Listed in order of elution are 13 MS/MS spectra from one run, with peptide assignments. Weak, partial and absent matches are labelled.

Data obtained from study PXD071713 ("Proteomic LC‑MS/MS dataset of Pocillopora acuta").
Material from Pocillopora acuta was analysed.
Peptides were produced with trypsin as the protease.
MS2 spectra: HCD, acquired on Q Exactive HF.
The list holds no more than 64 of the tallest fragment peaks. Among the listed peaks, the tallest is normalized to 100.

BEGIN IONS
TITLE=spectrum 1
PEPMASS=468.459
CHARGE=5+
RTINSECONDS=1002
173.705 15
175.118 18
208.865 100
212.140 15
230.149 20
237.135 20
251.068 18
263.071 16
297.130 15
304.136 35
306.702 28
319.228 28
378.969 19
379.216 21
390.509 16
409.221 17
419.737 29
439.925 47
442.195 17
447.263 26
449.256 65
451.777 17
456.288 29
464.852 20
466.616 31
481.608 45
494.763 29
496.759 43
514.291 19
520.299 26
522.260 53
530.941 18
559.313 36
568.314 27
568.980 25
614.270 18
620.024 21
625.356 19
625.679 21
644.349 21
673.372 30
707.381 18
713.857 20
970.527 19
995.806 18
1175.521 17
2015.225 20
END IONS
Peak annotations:
mz,ion
522.260,y4
496.759,y8^2
713.857,y12^2
230.149,b2
456.288,b8^2
673.372,b12^2
449.256,b12^3
481.608,b13^3
568.314,b15^3
644.349,b17^3
212.140,b2-18
464.852,precursor-17^5
Potential peptides:
1. TKKPAEKKPAEHPPYIDM[Oxidation]IK via the M+1 peak	80%
Observed mass: 2337.259 Da (M+1 peak)

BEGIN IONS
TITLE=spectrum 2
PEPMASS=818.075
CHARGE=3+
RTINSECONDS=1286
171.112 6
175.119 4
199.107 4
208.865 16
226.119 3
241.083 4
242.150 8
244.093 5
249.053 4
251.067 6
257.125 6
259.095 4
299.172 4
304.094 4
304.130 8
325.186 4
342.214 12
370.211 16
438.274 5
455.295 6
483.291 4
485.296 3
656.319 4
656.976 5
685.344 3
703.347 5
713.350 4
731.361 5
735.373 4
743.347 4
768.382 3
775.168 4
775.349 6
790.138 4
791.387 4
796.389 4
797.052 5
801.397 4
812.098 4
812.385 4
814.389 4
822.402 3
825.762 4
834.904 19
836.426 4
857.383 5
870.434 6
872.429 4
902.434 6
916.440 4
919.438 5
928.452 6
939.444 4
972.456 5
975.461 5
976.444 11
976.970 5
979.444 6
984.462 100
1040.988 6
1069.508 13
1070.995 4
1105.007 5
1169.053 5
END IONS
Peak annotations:
mz,ion
175.119,y1
703.347,y6
984.462,y19^2
1040.988,y20^2
1069.508,y21^2
1169.053,y24^2
171.112,b2
242.150,b3
370.211,b5
483.291,b6
685.344,y6-18
814.389,y7-17
975.461,y19-18^2
342.214,a5
455.295,a6
257.125,GAAG internal
299.172,QGL internal
325.186,GLPG internal
Potential peptides:
1. IGAAGLPGEPGETGNQGLQGERGER via the M+2 peak	90%
Calculated mass: 2449.1946 Da | Observed mass: 2451.203 Da (M+2 peak)

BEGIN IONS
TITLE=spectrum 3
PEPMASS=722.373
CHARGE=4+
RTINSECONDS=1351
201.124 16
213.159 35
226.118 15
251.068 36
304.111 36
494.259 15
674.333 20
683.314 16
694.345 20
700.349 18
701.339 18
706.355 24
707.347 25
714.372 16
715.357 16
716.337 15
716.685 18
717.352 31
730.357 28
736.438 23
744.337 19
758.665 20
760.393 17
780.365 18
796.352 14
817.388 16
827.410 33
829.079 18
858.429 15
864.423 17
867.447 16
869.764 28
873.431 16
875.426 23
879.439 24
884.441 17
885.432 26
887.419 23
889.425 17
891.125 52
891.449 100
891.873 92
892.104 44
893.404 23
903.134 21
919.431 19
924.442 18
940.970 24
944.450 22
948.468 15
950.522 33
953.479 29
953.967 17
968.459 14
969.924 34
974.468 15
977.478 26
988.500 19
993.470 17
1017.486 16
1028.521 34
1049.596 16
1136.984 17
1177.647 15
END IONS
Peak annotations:
mz,ion
736.438,y6
950.522,y8
1049.596,y9
1177.647,y10
829.079,y22^3
891.125,y24^3
213.159,b2
730.357,b7
494.259,b10^2
716.685,b20^3
875.426,b24^3
716.337,b14-18^2
717.352,precursor-17^4
Potential peptides:
1. LVGEHGHVTGVDM[Oxidation]TKEQVDVANKYIK via the M+3 peak	80%
Observed mass: 2885.463 Da (M+3 peak)

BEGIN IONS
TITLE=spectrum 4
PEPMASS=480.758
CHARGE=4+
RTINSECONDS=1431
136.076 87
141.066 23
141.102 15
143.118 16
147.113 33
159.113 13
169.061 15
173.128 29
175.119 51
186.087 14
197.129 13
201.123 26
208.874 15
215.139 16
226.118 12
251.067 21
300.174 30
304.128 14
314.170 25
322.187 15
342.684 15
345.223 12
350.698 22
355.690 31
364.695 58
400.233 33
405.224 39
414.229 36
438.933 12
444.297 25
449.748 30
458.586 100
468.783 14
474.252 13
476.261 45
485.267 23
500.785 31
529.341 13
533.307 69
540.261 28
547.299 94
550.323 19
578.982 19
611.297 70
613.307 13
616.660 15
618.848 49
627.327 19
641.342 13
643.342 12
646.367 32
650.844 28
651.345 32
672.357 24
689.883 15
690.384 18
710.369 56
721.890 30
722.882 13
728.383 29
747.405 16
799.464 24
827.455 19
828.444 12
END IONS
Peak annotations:
mz,ion
147.113,y1
500.785,y9^2
550.323,y10^2
672.357,y12^2
721.890,y13^2
616.660,y16^3
186.087,b2
468.783,y9-64^2
169.061,b2-17
136.076,Y immonium
Potential peptides:
1. ANYKVDEVGSHLKM[Oxidation]ALK via the M+1 peak	70%
Observed mass: 1919.003 Da (M+1 peak)

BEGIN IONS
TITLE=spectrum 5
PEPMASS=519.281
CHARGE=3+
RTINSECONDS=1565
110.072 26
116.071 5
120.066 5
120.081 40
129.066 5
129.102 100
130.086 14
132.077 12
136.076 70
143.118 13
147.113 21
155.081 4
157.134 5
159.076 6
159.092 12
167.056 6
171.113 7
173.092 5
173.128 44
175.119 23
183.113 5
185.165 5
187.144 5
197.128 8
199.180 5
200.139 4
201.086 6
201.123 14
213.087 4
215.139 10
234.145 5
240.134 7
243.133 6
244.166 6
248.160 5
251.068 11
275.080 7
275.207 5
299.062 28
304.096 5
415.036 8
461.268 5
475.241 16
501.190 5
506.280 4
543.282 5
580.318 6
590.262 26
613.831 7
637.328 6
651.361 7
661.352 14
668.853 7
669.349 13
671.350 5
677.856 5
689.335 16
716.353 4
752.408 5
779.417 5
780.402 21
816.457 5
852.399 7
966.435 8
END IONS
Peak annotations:
mz,ion
147.113,y1
248.160,y2
637.328,y5
506.280,y8^2
613.831,y11^2
677.856,y12^2
201.123,b2
129.102,y1-18
130.086,y1-17
116.071,y2-17^2
668.853,y12-18^2
669.349,y12-17^2
183.113,b2-18
173.128,a2
120.081,F immonium
Potential peptides:
1. TVQSGAFKVNFQTK via the M+1 peak	90%
Calculated mass: 1553.8202 Da | Observed mass: 1554.821 Da (M+1 peak)

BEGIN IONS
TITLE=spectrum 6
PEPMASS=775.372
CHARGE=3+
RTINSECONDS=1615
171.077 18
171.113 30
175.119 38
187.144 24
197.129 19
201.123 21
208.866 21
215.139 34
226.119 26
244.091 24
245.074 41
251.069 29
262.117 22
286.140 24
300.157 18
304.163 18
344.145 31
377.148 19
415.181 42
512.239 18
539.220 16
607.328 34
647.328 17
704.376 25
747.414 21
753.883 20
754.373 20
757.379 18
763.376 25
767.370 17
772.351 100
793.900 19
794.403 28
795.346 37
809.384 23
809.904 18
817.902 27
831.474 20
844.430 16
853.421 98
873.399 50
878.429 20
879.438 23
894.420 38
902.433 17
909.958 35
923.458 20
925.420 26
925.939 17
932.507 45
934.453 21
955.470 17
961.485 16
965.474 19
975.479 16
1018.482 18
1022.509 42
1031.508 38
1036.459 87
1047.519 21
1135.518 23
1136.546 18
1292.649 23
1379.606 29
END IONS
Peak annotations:
mz,ion
175.119,y1
304.163,y2
795.346,y7
894.420,y8
1022.509,y9
1292.649,y12
753.883,y14^2
817.902,y15^2
853.421,y16^2
909.958,y17^2
1031.508,y19^2
262.117,b2
377.148,b3
902.433,b17^2
809.384,y15-17^2
844.430,y16-18^2
965.474,y18-17^2
Potential peptides:
1. FNDQLAQDVNGVKVTSSESER via the M+1 peak	75%
2. FN[Deamidated]DQLAQDVNGVKVTSSESER	5%
3. FNDQ[Deamidated]LAQDVNGVKVTSSESER	5%
Either deamidation, or the instrument picked a heavier isotope.
Observed mass: 2323.094 Da (M+1 peak)

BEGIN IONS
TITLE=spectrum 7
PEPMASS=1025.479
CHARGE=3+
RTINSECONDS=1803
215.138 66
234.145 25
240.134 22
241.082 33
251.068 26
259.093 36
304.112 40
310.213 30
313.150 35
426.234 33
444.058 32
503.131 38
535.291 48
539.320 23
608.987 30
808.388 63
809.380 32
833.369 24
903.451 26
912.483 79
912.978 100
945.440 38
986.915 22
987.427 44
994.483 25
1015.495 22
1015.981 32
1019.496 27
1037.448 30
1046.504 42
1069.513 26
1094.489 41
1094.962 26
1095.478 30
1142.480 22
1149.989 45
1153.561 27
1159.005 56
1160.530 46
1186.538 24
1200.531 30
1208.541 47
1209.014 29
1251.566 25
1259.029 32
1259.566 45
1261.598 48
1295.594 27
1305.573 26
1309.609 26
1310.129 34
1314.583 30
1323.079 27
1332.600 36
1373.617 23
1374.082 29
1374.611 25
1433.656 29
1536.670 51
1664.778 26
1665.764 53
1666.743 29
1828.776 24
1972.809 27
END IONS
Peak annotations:
mz,ion
234.145,y2
535.291,y5
808.388,y8
945.440,y9
1046.504,y10
1160.530,y11
1261.598,y12
1332.600,y13
1433.656,y14
1536.670,y15
833.369,y16^2
1828.776,y17
1972.809,y19
986.915,y19^2
1037.448,y20^2
1094.489,y21^2
1159.005,y22^2
1208.541,y23^2
1259.029,y24^2
1323.079,y26^2
1373.617,y27^2
215.138,b2
1149.989,y22-18^2
1314.583,y26-17^2
310.213,b3-18
539.320,b6-18
Potential peptides:
1. LTITGATVENTGSYECTATNTHGTDMGLSK via the M+1 peak	85%
Observed mass: 3073.415 Da (M+1 peak)

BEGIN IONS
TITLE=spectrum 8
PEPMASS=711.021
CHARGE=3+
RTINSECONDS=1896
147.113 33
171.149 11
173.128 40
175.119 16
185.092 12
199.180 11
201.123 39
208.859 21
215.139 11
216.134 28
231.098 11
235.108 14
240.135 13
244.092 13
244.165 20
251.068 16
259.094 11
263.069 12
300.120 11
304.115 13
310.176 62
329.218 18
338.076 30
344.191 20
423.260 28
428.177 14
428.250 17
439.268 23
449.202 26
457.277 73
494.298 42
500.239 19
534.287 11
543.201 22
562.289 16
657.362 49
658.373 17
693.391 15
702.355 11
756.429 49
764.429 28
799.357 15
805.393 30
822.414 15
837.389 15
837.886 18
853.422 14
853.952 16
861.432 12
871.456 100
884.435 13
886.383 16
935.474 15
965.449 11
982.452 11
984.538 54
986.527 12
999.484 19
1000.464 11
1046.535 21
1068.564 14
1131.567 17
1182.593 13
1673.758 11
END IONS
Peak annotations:
mz,ion
147.113,y1
310.176,y2
423.260,y3
494.298,y4
657.362,y5
756.429,y6
201.123,b2
329.218,b3
457.277,b4
500.239,b9^2
439.268,b4-18
982.452,b9-17
173.128,a2
300.120,PSD internal
344.191,SKQ internal
428.177,QPSD internal
543.201,PSDQD internal
Potential peptides:
1. LSKQPSDQDMLEVYALYK via the M+3 peak	75%
2. LSKQPSDQ[Deamidated]DMLEVYALYK via the M+2 peak	10%
Either deamidation, or the instrument picked a heavier isotope.
Observed mass: 2130.041 Da (M+3 peak)

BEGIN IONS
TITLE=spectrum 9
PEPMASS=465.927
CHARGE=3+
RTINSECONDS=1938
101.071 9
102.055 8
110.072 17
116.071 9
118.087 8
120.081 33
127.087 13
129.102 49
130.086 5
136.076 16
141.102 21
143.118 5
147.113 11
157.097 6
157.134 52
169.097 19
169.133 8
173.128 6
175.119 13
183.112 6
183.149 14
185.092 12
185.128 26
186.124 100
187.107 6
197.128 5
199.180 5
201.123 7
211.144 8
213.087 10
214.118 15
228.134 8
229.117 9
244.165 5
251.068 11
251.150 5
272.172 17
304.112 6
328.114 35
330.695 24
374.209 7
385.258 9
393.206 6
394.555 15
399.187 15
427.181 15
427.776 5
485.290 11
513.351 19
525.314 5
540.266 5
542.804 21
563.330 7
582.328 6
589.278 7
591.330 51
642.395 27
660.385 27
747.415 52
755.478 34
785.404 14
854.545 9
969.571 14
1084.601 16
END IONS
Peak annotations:
mz,ion
175.119,y1
272.172,y2
385.258,y3
513.351,y4
642.395,y5
755.478,y6
854.545,y7
427.776,y7^2
969.571,y8
485.290,y8^2
1084.601,y9
542.804,y9^2
591.330,y10^2
394.555,y10^3
214.118,b2
582.328,y10-18^2
186.124,a2
328.114,PDD internal
427.181,VPDD internal
540.266,PDDVL internal
102.055,E immonium
Potential peptides:
1. NVPDDVLEKLPR via the M+1 peak	99%
Calculated mass: 1393.7565 Da | Observed mass: 1394.759 Da (M+1 peak)

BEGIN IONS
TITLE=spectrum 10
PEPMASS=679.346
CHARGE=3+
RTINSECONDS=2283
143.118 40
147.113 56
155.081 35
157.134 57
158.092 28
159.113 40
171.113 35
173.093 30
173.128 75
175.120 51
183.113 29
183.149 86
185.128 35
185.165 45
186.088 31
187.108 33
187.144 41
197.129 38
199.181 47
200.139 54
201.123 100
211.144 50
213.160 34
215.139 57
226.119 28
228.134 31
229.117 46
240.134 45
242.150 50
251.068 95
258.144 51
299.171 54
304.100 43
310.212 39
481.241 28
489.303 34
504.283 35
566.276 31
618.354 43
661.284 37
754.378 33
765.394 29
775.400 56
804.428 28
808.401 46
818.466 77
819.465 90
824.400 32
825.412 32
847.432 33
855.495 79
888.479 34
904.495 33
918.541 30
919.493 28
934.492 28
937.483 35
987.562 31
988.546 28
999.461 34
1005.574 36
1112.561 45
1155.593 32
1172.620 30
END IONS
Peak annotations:
mz,ion
147.113,y1
481.241,y9^2
847.432,y17^2
229.117,b2
987.562,b10
258.144,y2-17
201.123,a2
Potential peptides:
1. LDLGFAISIGSSDADANLQK via the M+1 peak	20%
2. VPANDKEALSSSLMGIFEK	15%
3. LDLGFAISIGSSDADAN[Deamidated]LQK	5%
Observed mass: 2035.016 Da (M+1 peak)

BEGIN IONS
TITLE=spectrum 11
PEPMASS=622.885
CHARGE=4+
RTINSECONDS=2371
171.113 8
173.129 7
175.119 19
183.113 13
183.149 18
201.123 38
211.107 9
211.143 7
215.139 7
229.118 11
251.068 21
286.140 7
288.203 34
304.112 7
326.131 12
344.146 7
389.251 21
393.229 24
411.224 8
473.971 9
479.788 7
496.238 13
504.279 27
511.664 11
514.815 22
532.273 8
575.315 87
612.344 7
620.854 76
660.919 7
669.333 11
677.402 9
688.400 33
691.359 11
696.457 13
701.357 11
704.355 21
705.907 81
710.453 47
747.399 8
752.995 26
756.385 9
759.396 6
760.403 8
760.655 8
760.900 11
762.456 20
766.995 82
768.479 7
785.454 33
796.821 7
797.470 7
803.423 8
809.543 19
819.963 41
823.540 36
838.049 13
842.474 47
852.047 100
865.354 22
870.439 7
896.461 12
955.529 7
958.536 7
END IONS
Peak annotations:
mz,ion
175.119,y1
389.251,y3
504.279,y4
575.315,y5
688.400,y6
785.454,y7
393.229,y7^2
842.474,y8
796.821,y22^3
171.113,b2
660.919,b12^2
710.453,b13^2
473.971,b13^3
766.995,b14^2
511.664,b14^3
823.540,b15^2
852.047,b16^2
183.149,PI-28 internal
201.123,DI-28 internal
211.143,PI internal
215.139,IT internal
229.118,DI internal
Potential peptides:
1. VALRKPGFVRPVVLLGPIADITR via the M+1 peak	99%
Calculated mass: 2486.5213 Da | Observed mass: 2487.511 Da (M+1 peak)

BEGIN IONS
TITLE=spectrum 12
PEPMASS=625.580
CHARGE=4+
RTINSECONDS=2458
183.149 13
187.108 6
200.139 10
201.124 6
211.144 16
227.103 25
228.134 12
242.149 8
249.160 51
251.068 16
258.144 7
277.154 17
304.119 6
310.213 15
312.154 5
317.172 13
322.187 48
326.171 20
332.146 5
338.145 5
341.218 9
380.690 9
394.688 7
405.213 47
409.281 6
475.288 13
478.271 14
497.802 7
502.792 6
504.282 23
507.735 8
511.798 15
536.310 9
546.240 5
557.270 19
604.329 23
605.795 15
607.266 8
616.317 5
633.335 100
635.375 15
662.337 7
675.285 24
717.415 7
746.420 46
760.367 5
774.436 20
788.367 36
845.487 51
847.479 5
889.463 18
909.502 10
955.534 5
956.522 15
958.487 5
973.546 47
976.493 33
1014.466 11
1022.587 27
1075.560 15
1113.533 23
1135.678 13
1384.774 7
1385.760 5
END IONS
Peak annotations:
mz,ion
475.288,y4
604.329,y5
717.415,y6
774.436,y7
889.463,y8
976.493,y9
1075.560,y10
1384.774,y13
332.146,b3
546.240,b5
675.285,b6
338.145,b6^2
788.367,b7
394.688,b7^2
1014.466,b9
507.735,b9^2
1113.533,b10
557.270,b10^2
605.795,b11^2
662.337,b12^2
258.144,y2-17
958.487,y9-18
310.213,VPL internal
326.171,PEV internal
409.281,VPLV internal
536.310,PEVPL internal
635.375,PEVPLV internal
Potential peptides:
1. GHHVDEIPEVPLVVSDGIESLQK via the M+2 peak	99%
Calculated mass: 2496.2860 Da | Observed mass: 2498.291 Da (M+2 peak)

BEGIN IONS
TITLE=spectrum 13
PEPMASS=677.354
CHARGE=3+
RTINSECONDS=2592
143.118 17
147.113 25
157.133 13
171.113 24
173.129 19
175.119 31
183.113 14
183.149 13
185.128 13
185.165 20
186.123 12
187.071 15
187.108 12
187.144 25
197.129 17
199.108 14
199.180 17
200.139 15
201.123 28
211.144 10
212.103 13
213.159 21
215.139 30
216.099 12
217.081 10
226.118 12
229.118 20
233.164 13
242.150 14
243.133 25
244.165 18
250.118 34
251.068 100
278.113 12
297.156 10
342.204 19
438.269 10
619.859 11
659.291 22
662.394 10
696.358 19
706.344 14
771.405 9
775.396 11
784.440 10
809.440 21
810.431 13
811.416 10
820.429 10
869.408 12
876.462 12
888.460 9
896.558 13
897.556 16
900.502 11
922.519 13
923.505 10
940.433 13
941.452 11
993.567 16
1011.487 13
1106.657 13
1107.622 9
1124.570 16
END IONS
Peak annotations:
mz,ion
147.113,y1
706.344,y6
869.408,y7
940.433,y8
1011.487,y9
1124.570,y10
876.462,y16^2
278.113,b2
200.139,y2-18
201.123,y2-17
811.416,y15-17^2
250.118,a2
Potential peptides:
1. NYIEGTKVLAAYMEEVAK via the M+1 peak	90%
Calculated mass: 2028.0238 Da | Observed mass: 2029.040 Da (M+1 peak)